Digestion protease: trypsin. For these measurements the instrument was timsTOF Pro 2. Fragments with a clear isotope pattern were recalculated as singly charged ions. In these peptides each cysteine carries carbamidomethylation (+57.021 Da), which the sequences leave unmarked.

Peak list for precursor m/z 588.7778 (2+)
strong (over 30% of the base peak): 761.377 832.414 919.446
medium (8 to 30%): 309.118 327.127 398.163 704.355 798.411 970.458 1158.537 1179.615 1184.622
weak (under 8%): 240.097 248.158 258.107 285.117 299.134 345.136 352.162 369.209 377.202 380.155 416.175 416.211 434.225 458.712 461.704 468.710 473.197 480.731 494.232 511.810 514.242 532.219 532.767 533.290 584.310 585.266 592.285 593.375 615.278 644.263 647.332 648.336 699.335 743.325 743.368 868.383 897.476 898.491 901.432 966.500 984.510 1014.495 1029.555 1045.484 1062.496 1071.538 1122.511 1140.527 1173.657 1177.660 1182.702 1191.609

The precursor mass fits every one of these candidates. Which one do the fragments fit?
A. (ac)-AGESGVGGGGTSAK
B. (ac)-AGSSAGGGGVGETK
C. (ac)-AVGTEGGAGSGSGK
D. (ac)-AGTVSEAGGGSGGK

B, peptide (ac)-AGSSAGGGGVGETK.

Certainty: 99%
Matched peaks: 761.377 = y9, 832.414 = y10, 919.446 = y11, 704.355 = y8, 327.127 = b4-H2O, 398.163 = b5-H2O, 1045.484 = y13-H2O, 434.225 = y4, 901.432 = y11-H2O, 248.158 = y2, 644.263 = b9, 345.136 = b4, 377.202 = y3, 743.368 = y9-H2O, 258.107 = b3, 647.332 = y7, 240.097 = b3-H2O, 473.197 = b6, 416.211 = y4-H2O, 533.290 = y5, 416.175 = b5, 743.325 = b10